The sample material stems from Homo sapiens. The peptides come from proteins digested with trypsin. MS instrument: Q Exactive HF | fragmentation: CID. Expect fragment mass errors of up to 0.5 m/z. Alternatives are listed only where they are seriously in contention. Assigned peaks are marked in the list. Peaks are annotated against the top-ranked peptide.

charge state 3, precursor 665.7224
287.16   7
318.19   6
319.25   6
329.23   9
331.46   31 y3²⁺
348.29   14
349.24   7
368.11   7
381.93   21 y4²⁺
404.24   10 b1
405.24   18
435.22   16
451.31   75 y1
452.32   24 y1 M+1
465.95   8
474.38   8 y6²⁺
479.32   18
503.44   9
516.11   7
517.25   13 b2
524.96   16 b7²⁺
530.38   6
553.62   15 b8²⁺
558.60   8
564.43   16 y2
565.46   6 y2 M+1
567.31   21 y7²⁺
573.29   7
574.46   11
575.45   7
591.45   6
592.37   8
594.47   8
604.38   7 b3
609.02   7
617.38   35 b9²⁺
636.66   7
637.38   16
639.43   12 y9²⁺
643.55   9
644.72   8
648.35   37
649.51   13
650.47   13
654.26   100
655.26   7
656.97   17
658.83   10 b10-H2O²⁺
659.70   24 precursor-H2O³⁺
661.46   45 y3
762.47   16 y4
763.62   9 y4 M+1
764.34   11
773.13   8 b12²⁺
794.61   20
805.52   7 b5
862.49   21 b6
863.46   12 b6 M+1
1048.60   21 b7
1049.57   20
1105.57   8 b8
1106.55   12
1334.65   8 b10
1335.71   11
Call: (tmtpro)-VLSNSGWGQTPIK(tmtpro)
Confidence in the match: 99%
Elemental formula: C78[13C]14H149N19[15N]4O25 | Intensity explained: 50% | Protein match: Trinucleotide repeat-containing gene 6A protein (TNRC6A, Q8NDV7) | Residues: 717-729